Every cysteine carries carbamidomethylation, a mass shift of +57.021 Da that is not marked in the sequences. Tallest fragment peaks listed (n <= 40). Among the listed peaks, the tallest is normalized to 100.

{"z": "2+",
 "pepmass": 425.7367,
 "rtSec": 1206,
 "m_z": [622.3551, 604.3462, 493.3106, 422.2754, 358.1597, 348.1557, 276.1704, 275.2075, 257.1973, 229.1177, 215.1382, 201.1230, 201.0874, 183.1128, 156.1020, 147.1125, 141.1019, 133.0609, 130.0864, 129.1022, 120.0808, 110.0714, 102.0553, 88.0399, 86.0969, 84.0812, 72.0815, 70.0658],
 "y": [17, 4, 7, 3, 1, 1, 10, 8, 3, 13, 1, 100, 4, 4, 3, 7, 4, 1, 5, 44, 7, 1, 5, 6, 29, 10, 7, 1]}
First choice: DIEAFKK
Probability correct: 99%
Close rivals: n/a
Elemental formula: C39H63N9O12
Calculated mass: 849.4596 Da
Error: -0.9 ppm
Share of listed intensity explained: 92%
Backbone bonds with an ion: 5 of 6
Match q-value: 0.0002
Source protein: PTS system mannose-specific EIIAB component (manX, P69799)
Location: 287-293
Organism: Escherichia coli
Annotated peaks: 147.1125 = y1 | 275.2075 = y2 | 422.2754 = y3 | 493.3106 = y4 | 622.3551 = y5 | 229.1177 = b2 | 358.1597 = b3 | 129.1022 = y1-H2O | 130.0864 = y1-NH3 | 257.1973 = y2-H2O | 604.3462 = y5-H2O | 88.0399 = a1 | 201.1230 = a2 | 201.0874 = int. EA | 276.1704 = int. FK | 348.1557 = int. EAF | 84.0812 = imm(K-NH3) | 86.0969 = imm(L/I) | 102.0553 = imm(E) | 120.0808 = imm(F)

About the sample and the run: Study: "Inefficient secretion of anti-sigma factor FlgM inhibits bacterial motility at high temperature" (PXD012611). This sample is of Escherichia coli origin. Sample details: run type: fraction series; material: cells; pool: peptides of all growth temperatures (37°C and 42°C); extract: high pH reversed-phase peptide fraction. Proteins were cut into peptides with trypsin. Recorded on Q Exactive.